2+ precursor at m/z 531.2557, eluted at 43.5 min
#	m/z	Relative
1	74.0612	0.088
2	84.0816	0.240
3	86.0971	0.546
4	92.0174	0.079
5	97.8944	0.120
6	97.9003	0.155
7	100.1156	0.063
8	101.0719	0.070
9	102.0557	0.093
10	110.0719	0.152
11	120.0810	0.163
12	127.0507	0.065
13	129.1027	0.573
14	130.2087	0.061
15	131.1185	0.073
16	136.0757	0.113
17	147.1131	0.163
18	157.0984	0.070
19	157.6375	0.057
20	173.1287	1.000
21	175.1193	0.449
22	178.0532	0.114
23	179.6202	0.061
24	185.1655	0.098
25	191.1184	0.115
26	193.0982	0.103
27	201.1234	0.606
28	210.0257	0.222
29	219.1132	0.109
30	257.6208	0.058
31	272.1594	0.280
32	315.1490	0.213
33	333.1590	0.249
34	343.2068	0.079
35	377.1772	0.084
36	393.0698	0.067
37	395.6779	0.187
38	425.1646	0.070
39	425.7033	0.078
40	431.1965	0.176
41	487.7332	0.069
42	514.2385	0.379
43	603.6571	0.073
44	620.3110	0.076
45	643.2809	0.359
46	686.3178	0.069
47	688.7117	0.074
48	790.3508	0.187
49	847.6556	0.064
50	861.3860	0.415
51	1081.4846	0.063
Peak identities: y1 (175.12); y3 (377.18); y4 (514.24); y4²⁺ (257.62); y5 (643.28); y6 (790.35); y6²⁺ (395.68); y7 (861.39); y7²⁺ (431.20); y8²⁺ (487.73); b2 (201.12); b3 (272.16); a2 (173.13); int AF-CO (191.12); int AF (219.11); Imm-L/I (86.10); Imm-E (102.06); Imm-H (110.07); Imm-F (120.08)
Candidate: SLAFEHSDR (99%)
Molecular formula: C45H68N14O16; Precursor error: +2.9 ppm; Explained intensity: 59%; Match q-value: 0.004; Stretches of unproven order: S7-D8

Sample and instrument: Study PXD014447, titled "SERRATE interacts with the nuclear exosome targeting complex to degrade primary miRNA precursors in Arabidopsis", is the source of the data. In terms of species, the sample is from Arabidopsis thaliana. The proteins underwent trypsin digestion. Spectrometer: Q Exactive.